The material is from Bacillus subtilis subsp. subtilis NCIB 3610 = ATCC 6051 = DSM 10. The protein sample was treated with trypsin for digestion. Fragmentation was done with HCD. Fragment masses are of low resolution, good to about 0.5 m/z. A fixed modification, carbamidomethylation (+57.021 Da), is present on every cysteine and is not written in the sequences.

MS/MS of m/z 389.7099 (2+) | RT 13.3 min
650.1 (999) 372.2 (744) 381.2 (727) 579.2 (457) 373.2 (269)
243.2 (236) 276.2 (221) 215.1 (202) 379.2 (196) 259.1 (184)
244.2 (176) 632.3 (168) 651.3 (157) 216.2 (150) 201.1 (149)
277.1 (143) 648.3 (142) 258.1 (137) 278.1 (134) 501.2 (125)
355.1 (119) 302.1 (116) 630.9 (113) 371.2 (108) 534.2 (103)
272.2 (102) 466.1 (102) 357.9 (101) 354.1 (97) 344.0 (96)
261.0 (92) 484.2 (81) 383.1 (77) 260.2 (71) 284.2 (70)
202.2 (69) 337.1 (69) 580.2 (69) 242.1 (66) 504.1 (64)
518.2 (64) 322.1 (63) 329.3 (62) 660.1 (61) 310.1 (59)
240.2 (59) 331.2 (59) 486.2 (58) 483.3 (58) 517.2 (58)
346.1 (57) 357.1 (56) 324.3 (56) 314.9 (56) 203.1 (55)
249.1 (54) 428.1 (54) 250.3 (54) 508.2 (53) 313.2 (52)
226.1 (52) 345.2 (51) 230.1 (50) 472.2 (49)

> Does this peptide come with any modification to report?
The answer is no.

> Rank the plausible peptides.
KAAETMK
Match confidence: 99%

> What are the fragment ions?
650.1: y6, 579.2: y5, 243.2: a3, 379.2: y3, 632.3: b6, 651.3: y6+i, 278.1: y2, 501.2: b5, 484.2: b5-17, 383.1: b4-17, 580.2: y5+i, 483.3: b5-18, 508.2: y4

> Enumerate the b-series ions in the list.
b5 and b6.

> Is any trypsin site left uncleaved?
1, C-terminal to K1.

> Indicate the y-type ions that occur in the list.
y2, y3, y4, y5 and y6.